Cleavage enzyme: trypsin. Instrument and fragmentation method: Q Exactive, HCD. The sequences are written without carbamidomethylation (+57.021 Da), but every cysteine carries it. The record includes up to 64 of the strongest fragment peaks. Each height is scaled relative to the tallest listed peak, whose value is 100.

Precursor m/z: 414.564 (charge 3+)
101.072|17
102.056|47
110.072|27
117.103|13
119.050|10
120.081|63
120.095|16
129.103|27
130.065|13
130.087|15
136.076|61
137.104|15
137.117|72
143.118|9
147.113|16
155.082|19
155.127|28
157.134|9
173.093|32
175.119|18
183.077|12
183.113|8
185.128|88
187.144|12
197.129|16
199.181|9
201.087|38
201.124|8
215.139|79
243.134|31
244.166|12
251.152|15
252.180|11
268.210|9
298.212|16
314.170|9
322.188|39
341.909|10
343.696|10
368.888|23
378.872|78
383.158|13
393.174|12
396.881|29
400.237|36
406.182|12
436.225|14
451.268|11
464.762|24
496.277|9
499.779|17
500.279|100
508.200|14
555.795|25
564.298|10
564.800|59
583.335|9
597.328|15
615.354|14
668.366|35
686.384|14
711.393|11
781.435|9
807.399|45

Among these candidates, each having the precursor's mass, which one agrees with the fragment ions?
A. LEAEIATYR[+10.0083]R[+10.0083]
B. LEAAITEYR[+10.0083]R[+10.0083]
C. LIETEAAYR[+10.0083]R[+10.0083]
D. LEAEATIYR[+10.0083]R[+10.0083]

Option: A; peptide: LEAEIATYR[+10.0083]R[+10.0083]. b and y ions matched: 10 for A, 6 for B, 2 for C and 7 for D.

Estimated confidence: 0.99
Peak annotations: imm E = 102.056, imm Y = 136.076, y1 = 185.128, a2 = 215.139, b2 = 243.134, b3 = 314.170, y5 2+ = 343.696, y6 2+ = 400.237, y7 2+ = 464.762, y8 2+ = 500.279, y9-H2O 2+ = 555.795, y9 2+ = 564.800, y4 = 615.354, y5-H2O = 668.366, y5 = 686.384